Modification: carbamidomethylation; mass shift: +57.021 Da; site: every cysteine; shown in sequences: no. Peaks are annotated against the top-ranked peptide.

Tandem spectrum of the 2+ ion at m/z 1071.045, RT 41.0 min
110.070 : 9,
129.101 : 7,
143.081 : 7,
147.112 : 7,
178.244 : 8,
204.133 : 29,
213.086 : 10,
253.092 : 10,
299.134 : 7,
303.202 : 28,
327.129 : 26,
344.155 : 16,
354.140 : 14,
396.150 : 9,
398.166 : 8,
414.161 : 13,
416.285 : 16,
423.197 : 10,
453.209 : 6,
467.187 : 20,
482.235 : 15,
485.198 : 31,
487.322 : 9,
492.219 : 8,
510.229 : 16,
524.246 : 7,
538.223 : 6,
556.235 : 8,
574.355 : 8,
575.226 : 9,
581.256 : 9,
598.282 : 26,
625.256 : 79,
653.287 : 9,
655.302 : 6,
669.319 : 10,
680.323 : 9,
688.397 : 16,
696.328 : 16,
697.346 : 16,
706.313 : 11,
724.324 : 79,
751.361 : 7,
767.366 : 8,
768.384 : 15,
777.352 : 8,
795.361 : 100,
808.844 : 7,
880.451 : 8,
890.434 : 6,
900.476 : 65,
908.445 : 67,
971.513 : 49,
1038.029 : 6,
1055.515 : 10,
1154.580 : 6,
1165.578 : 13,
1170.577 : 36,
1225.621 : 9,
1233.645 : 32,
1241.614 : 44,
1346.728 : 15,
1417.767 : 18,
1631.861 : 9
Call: not identified

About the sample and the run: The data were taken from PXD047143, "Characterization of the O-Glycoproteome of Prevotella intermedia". Material from Prevotella intermedia ATCC 25611 = DSM 20706 was analysed. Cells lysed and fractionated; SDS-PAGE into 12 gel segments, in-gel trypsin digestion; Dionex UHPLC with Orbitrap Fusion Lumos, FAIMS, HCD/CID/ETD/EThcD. Experimental condition: strain: ATCC 25611. enzyme=trypsin. The experiment used Orbitrap Fusion Lumos as its mass spectrometer.